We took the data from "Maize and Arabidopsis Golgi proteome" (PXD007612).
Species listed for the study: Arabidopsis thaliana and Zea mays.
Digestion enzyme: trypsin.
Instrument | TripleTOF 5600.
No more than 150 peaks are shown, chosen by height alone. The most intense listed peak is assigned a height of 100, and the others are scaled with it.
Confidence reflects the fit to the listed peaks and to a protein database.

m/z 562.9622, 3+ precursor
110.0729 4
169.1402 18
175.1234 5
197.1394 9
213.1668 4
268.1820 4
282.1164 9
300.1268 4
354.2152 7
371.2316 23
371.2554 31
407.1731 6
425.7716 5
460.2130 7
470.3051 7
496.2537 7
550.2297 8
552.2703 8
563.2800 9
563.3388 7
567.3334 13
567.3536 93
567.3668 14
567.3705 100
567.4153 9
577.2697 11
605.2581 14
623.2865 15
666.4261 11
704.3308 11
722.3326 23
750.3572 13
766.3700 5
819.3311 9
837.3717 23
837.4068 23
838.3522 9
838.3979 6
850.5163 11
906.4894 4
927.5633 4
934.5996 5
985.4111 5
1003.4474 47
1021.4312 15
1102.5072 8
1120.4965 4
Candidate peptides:
- SPTSSYVDPSVPVPVR (prob. 99%)
Molecular formula: C75H119N19O25; Mass error: +1.4 ppm; Measured neutral mass: 1685.865 Da
Labelled peaks:
1003.4474 → b(10)-H2O
371.2316 → y(3)
837.3717 → b(8)
722.3326 → b(7)
623.2865 → b(6)
1021.4312 → b(10)
605.2581 → b(6)-H2O
567.3668 → y(5)
666.4261 → y(6)
704.3308 → b(7)-H2O
850.5163 → y(8)
819.3311 → b(8)-H2O
1102.5072 → b(11)-H2O
354.2152 → y(3)-NH3
460.2130 → b(5)
470.3051 → y(4)
175.1234 → y(1)
425.7716 → y(8)^2
1120.4965 → b(11)